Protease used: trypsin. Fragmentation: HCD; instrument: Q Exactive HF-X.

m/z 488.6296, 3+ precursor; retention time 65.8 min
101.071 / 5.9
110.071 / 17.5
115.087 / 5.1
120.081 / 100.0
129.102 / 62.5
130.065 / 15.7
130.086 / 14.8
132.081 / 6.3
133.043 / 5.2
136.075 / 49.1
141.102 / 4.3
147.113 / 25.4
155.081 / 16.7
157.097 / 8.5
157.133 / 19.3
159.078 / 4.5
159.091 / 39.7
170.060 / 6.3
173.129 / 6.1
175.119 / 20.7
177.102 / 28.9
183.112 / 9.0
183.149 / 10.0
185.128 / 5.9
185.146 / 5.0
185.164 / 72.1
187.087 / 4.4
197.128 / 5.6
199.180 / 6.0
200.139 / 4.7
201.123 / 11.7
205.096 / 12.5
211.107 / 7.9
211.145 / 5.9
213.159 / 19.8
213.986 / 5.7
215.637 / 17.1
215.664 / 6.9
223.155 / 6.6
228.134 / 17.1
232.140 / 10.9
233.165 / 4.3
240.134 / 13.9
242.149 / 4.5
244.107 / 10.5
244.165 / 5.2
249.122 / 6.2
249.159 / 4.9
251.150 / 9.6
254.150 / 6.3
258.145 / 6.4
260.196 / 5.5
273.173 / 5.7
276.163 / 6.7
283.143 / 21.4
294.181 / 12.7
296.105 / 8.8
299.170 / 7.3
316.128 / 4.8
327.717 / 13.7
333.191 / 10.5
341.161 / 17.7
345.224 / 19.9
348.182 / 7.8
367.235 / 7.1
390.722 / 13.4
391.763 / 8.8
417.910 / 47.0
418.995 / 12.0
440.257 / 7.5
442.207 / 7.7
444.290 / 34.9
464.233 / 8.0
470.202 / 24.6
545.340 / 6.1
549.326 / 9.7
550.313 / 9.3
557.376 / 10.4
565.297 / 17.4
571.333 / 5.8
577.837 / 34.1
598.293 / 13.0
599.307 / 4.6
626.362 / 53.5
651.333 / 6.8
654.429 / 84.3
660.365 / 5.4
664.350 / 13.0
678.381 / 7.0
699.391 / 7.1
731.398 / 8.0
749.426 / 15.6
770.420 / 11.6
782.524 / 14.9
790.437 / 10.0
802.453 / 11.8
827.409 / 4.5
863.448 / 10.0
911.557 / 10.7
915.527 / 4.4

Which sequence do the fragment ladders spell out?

The precursor ion at m/z 488.6296 carries charge 3+, so its neutral mass is 1462.867 Da.

The y ladder begins at 19.018 (water plus a proton) and is read from the C-terminus:
y1 175.119: +156.101 = R
y2 232.140: +57.021 = G
y3 345.224: +113.084 = L/I
y4 444.290: +99.066 = V
y5 557.376: +113.086 = L/I
y6 654.429: +97.053 = P
y7 782.524: +128.095 = K
y8 911.557: +129.033 = E
Last y ion to whole peptide (MH+): 552.32 = residues left unassigned

The b-ion series, read from the N-terminus, with a start of 1.007 (one proton):
b2 213.159: +212.152 = a gap, perhaps L/I + V
b4 367.235: +154.076 = a gap, perhaps G + P

Joining the ladders at b 367.235 and y 911.557: 186.09 = W

That gives [gap 212.152][gap 154.076]WEKPLVLGR; these steps do not settle the rest. Mass does not tell L from I, so L stands for either.

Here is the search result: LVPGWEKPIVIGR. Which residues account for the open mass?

212.152 Da is LV, whose residues add up to 212.152.
154.076 Da is PG, whose residues add up to 154.074.
The whole peptide comes to 1462.866 Da, against 1462.867 measured.

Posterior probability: 99%
Labelled peaks: 159.091 = W immonium; 175.119 = y1; 185.164 = a2; 213.159 = b2; 232.140 = y2; 254.150 = internal VPG; 327.717 = y6 2+; 341.161 = internal PGW; 345.224 = y3; 367.235 = b4; 391.763 = y7 2+; 417.910 = y11 3+; 444.290 = y4; 470.202 = internal PGWE; 549.326 = y9 2+; 557.376 = y5; 577.837 = y10 2+; 598.293 = internal PGWEK; 626.362 = y11 2+; 654.429 = y6; 664.350 = b6-H2O; 782.524 = y7; 911.557 = y8